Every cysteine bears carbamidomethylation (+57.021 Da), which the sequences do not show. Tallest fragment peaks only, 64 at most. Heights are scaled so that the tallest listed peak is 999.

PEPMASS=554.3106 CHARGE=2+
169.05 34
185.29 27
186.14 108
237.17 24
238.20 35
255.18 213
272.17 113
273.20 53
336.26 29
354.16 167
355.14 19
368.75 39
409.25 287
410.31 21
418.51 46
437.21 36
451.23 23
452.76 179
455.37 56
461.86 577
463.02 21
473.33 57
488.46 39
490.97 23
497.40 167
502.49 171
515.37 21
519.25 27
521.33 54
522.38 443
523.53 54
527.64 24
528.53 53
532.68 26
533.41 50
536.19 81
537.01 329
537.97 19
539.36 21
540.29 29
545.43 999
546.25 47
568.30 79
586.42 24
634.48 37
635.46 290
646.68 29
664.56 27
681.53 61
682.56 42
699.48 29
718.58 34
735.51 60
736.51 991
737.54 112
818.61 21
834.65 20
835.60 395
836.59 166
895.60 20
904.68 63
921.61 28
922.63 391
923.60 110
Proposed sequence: NASVTILHSR[Label:13C(6)15N(4)] (confidence 99%)
PTMs: a heavy SILAC label on R10; Calculated mass: 1106.6072 Da; Error: -0.5 ppm; Share of listed intensity explained: 76%; Cleavages seen: 9 of 9; Organism: Staphylococcus aureus; Neutral mass: 1106.607 Da; Stretches of unproven order: none
Peaks accounted for: 169.05 (b_2-NH3) | 185.29 (y_1) | 186.14 (b_2) | 255.18 (b_3-H2O or y_2-NH3) | 272.17 (y_2) | 273.20 (b_3) | 354.16 (b_4-H2O) | 368.75 (y_6(2+)) | 409.25 (y_3) | 410.31 (y_3+i) | 455.37 (b_5-H2O) | 461.86 (y_8(2+)) | 473.33 (b_5) | 497.40 (y_9(2+)) | 522.38 (y_4) | 523.53 (y_4+i) | 545.43 (p-H2O(2+)) | 568.30 (b_6-H2O) | 586.42 (b_6) | 635.46 (y_5) | 681.53 (b_7-H2O) | 699.48 (b_7) | 718.58 (y_6-H2O) | 736.51 (y_6) | 737.54 (y_6+i) | 835.60 (y_7) | 895.60 (a_9) | 904.68 (y_8-H2O) | 922.63 (y_8) | 923.60 (b_9)

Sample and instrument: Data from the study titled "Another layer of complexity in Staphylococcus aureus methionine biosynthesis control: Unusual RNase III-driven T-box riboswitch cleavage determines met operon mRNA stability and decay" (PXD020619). Organism: Staphylococcus aureus subsp. aureus str. Newman. Enzymatic digestion was performed using trypsin. Fragmentation technique: CID. Expect fragment mass errors of up to 0.5 m/z.